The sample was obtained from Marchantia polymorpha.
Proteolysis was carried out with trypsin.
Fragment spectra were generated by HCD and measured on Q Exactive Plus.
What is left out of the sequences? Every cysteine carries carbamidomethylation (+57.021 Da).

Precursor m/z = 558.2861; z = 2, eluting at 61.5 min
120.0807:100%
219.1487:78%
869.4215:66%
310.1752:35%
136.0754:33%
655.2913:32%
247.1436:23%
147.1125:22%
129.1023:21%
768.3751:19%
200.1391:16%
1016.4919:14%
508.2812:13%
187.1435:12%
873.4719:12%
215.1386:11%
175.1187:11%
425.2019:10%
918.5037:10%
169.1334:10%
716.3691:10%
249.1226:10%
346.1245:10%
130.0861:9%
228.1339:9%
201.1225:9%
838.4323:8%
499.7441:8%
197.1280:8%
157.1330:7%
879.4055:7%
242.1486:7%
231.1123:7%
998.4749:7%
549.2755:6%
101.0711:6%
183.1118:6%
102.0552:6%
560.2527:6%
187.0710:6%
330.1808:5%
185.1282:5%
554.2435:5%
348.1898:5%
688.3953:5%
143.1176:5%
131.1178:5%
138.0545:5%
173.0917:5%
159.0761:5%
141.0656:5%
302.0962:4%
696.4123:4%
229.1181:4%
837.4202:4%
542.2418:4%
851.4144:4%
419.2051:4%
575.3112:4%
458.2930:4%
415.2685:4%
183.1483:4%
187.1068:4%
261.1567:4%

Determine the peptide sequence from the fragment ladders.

The neutral mass of the precursor (m/z 558.2861, 2+) is 1114.558 Da.

y series, reading in from the C-terminus, initial value water plus a proton (19.018):
y1 147.1125: +128.0947 = K
y2 310.1752: +163.0627 = Y
y3 425.2019: +115.0267 = D
y4 554.2435: +129.0416 = E
y5 655.2913: +101.0478 = T
y6 768.3751: +113.0838 = L/I
y7 869.4215: +101.0464 = T
y8 1016.4919: +147.0704 = F
Final y -> MH+: 99.07 = V

b ions, from the N-terminus, starting at a proton (1.007):
b2 247.1436: +246.1363 = a gap that could be F + V
b3 348.1898: +101.0462 = T

The matching peptide is VFTITEDYK; 1114.555 Da is its calculated mass. Caveat: nothing in these steps tells L from I.

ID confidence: 99%
Annotated peaks: {"immonium F": 120.08, "a2": 219.15, "y7": 869.42, "y2": 310.18, "immonium Y": 136.08, "y5": 655.29, "b2": 247.14, "y1": 147.11, "y1-H2O": 129.10, "y6": 768.38, "y8": 1016.49, "int(TI-CO)": 187.14, "int(TI)": 215.14, "y3": 425.20, "int(FT)": 249.12, "int(TED)": 346.12, "y1-NH3": 130.09, "y8-H2O++": 499.74, "int(TI-H2O)": 197.13, "int(FT-H2O)": 231.11, "y8-H2O": 998.47, "prec-H2O++": 549.28, "immonium E": 102.06, "b3-H2O": 330.18, "y4": 554.24, "b3": 348.19, "y7-H2O": 851.41}